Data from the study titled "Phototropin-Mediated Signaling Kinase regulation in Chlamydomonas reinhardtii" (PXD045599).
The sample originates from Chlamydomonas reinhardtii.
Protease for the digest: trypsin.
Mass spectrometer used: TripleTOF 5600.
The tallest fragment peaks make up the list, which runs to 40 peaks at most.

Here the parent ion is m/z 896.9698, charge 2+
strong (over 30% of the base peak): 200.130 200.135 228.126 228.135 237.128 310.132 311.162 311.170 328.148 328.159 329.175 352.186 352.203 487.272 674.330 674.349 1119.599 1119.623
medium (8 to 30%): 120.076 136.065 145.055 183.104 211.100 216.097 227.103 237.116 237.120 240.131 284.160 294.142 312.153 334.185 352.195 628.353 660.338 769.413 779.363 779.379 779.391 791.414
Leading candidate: NITYYLTHLPETLGSA - 0.60
Ions assigned:
y7: 674.33
b2: 228.14
b3: 329.18
b9: 1119.60
y3-18: 216.10
y8-18: 769.41
b3-18: 311.17
b3-17: 312.15
int. PET: 328.15
int. LTH-18: 334.19
int. LTH: 352.20